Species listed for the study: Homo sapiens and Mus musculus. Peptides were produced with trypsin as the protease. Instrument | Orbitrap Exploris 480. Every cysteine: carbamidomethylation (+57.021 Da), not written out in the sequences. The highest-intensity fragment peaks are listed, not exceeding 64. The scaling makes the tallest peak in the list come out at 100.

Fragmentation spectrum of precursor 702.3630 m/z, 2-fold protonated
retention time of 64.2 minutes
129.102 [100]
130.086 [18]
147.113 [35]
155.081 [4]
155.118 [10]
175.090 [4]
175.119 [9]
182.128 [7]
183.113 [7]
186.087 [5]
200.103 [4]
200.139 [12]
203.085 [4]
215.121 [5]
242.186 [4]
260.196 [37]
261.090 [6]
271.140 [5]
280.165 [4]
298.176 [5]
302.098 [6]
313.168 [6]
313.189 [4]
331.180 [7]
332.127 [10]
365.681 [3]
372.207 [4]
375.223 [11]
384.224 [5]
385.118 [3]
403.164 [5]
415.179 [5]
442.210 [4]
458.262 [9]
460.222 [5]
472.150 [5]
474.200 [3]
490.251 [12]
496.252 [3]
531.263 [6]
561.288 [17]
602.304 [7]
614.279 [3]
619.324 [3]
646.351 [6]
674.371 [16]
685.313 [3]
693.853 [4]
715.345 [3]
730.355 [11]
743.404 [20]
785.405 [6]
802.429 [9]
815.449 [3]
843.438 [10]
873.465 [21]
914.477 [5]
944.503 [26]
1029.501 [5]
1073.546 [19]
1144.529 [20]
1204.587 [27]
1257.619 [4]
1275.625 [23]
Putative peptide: KAMEAAQLADDLK (confident)
Modified residues: none | Molecular formula: C59H102N16O21S | Calculated monoisotopic mass: 1402.7126 Da | Matched intensity: 83% | Observed mass: 1402.711 Da
Peaks accounted for: y1-H2O (129.102), y2 (260.196), y1 (147.113), y11 (1204.587), y9 (944.503), y12 (1275.625), y8 (873.465), b11 (1144.529), y10 (1073.546), y1-NH3 (130.086), y5 (561.288), y6 (674.371), y4 (490.251), b2 (200.139), b7 (730.355), y3 (375.223), b8 (843.438), int AME (332.127), y7 (802.429), b2-NH3 (183.113), b3 (331.180), b2-H2O (182.128), int ADD (302.098), b3-H2O (313.168), y7-NH3 (785.405), int ME (261.090), b5 (531.263), int AMEA (403.164), int AAQ (271.140), int LADD (415.179), int AAQL (384.224), b10 (1029.501), b4 (460.222), b9 (914.477), y2-H2O (242.186), b4-H2O (442.210), int AQ (200.103), b12 (1257.619), int AM (203.085), int AQL (313.189), precursor-NH3 2+ (693.853), int AM-CO (175.090), a8 (815.449), b7 2+ (365.681)